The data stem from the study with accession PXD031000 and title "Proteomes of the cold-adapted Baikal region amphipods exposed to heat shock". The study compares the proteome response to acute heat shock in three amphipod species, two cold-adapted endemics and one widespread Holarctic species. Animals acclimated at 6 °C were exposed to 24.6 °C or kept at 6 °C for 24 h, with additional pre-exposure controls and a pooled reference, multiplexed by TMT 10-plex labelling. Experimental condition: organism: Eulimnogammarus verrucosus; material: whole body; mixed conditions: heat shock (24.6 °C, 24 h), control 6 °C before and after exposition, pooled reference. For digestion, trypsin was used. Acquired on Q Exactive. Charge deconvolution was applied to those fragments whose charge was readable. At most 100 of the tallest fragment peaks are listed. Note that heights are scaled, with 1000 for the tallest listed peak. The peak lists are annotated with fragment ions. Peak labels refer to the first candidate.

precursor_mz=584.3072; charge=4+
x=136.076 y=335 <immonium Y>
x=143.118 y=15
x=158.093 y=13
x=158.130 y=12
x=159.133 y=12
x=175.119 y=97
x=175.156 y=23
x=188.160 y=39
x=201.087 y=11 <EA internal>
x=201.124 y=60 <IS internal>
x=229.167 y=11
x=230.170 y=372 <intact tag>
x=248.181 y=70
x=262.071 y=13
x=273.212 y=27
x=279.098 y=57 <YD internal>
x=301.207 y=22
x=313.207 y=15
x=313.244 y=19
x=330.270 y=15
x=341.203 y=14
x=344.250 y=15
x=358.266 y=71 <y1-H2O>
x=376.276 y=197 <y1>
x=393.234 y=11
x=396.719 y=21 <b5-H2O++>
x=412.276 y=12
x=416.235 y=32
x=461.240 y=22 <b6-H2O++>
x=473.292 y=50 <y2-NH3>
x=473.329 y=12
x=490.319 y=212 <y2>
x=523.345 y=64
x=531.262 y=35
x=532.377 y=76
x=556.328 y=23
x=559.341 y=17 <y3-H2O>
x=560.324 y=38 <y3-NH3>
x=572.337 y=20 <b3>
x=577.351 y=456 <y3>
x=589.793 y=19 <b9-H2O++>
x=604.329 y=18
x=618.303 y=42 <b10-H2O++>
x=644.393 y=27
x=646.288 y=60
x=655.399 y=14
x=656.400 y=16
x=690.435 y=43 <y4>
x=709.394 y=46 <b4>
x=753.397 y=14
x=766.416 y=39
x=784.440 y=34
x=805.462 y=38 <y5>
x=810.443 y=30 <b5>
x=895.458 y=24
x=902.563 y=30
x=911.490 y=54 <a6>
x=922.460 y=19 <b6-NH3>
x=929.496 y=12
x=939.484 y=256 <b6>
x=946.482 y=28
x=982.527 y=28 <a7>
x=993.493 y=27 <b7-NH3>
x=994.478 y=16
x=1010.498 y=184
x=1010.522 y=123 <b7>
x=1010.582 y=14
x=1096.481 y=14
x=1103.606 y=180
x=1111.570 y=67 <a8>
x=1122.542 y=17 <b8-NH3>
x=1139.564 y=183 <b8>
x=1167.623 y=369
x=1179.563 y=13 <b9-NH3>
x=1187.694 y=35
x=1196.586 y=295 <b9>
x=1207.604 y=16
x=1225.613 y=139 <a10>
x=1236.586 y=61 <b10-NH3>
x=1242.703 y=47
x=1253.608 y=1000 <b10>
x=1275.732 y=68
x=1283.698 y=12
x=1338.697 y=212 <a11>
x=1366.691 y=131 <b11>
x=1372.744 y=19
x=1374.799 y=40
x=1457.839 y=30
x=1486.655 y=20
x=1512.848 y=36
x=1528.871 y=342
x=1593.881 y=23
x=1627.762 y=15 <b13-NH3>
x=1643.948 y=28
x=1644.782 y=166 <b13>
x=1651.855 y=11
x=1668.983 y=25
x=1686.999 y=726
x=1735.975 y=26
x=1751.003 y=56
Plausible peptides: {"(tmt)-RGEHTEAEGGIYDISNK(tmt)": "99%"}
Modified residues: a TMT 6/10/11-plex tag on the N-terminus and a TMT 6/10/11-plex tag on K17 | Formula: C94[13C]8H162N26[15N]2O34 | Precursor mass error: -0.9 ppm | Matched intensity: 60% | Bond coverage: 14 of 16 | Neutral mass: 2333.200 Da | Cleavage: one end was not made by the enzyme | Stretches of unproven order: R1-E3